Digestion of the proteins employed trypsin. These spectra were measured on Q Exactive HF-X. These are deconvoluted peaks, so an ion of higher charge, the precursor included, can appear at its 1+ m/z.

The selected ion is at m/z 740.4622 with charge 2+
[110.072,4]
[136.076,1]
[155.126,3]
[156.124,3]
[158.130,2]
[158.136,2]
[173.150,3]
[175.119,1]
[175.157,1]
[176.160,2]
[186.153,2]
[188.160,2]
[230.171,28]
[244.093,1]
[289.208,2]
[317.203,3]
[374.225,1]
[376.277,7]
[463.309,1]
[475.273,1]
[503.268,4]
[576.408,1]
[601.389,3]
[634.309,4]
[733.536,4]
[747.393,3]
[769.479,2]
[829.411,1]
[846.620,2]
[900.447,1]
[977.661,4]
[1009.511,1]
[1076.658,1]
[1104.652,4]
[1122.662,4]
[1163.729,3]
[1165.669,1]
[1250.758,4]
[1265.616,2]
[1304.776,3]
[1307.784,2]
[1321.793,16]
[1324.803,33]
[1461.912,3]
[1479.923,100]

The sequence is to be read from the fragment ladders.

The precursor's neutral mass is 1478.910 Da, given m/z 740.4622 and charge 2+.

Reading the y ions from the C-terminus, with water plus a proton (19.018) as the start:
y1 376.277: +357.259 = K(+229.16)
y2 733.536: +357.259 = K(+229.16)
y3 846.620: +113.084 = L/I
y4 977.661: +131.041 = M
y ion 1163.729: +186.068 = a mass that would fit W, or A + D, or E + G
MH+ minus the last y ion: 316.19 = S with the terminal +229.16

Beginning at a proton (1.007), read the b ions from the N-terminus:
b1 317.203: +316.196 = S with the terminal +229.16
b2 374.225: +57.022 = G
b3 503.268: +129.043 = E
b4 634.309: +131.041 = M
b5 747.393: +113.084 = L/I
b6 1104.652: +357.259 = K(+229.16)
MH+ minus water minus the last b ion: 357.25 = K(+229.16)

Answer: the peptide is [TMT6plex]-SGEMIK[TMT6plex]K[TMT6plex], with calculated mass 1478.910 Da. The steps do not tell L from I, so the letters chosen there are not shown by the ladders.

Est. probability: 0.99
Assigned peaks: 230.171 (intact tag), 289.208 (a1), 317.203 (b1), 374.225 (b2), 376.277 (y1), 475.273 (a3), 503.268 (b3), 634.309 (b4), 733.536 (y2), 747.393 (b5), 846.620 (y3), 977.661 (y4), 1076.658 (a6), 1104.652 (b6), 1163.729 (y6), 1479.923 (prec)